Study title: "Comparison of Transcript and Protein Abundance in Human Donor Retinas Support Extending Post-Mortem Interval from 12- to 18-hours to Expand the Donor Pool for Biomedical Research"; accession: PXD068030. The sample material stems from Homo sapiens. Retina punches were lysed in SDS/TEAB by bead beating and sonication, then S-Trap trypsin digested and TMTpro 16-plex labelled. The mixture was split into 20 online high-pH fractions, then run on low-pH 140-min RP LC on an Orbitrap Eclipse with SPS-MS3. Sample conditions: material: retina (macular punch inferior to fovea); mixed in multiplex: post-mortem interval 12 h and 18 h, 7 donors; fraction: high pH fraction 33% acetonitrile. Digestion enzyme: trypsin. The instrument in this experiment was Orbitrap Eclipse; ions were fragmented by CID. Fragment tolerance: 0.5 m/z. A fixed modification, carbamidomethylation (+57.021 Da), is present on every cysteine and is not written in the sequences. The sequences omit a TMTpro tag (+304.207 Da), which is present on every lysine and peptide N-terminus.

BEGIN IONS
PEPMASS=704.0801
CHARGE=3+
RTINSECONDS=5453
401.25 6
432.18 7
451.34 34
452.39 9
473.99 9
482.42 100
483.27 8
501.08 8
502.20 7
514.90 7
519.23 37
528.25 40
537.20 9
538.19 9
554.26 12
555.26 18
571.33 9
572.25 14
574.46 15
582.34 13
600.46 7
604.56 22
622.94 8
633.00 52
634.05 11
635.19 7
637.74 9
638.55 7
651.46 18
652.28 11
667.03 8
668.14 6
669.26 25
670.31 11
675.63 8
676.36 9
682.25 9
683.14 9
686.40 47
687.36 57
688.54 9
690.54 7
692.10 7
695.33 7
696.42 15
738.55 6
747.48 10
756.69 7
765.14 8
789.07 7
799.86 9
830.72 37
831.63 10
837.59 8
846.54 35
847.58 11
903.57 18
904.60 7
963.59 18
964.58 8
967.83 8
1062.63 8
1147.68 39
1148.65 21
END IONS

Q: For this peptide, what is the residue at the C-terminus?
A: Lysine, symbol K.

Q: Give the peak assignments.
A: 451.34 (y1 +K), 582.34 (y2 +M), 696.42 (y3 +N), 963.59 (y6 +PGL), 482.42 (y6(2+)), 604.56 (y8(2+) +PF), 633.00 (y9(2+) +G), 747.48 (b4), 846.54 (b5 +V), 903.57 (b6 +G), 501.08 (b7(2+) +P), 1147.68 (b8 +F), 574.46 (b8(2+)), 622.94 (b9(2+) +P), 651.46 (b10(2+) +G), 765.14 (b12(2+) +LN), 830.72 (b13(2+) +M), 519.23 (a2), 452.39 (y1 13C), 847.58 (b5 13C), 904.60 (b6 13C), 964.58 (y6 13C), 1148.65 (b8 13C)

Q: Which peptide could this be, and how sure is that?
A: ELSLVGPFPGLNMK - firm

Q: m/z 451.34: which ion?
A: It is y1 at m/z 451.34: the last residue (K), charge 1+.

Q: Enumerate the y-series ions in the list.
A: y1, y2, y3, y6, y8 and y9.

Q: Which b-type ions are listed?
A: b4, b5, b6, b7, b8, b9, b10, b12 and b13.

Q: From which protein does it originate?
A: Probable serine carboxypeptidase CPVL (CPVL, Q9H3G5), residues 59 to 72.